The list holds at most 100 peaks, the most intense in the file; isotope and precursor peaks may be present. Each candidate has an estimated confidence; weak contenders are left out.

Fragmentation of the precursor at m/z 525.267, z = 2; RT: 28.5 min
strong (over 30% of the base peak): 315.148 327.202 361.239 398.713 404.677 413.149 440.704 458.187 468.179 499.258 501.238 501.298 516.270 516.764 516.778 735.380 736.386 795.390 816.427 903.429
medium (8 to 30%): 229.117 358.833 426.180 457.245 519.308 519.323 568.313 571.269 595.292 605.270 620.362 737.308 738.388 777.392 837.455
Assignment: QWDTTGTIK
Assignment confidence: near certain, 98%
Modifications: none
Explained intensity: 32%
Bonds covered: 5 of 8
Measured neutral mass: 1048.519 Da
Order not fixed by the main ion series: Q1-W2, T5-G6, T7-I8
Matched peaks:
* 315.15 = b2
* 361.24 = y3
* 413.15 = b3-NH3
* 501.30 = y5-H2O
* 516.27 = prec-H2O 2+
* 519.31 = y5
* 620.36 = y6
* 735.38 = y7
* 736.39 = y7 isotope
* 903.43 = b8

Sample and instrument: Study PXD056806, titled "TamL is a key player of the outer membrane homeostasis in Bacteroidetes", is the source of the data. The sample material stems from Flavobacterium johnsoniae. Experimental condition: medium: CYE medium. Enzyme: trypsin. Instrument: timsTOF Pro.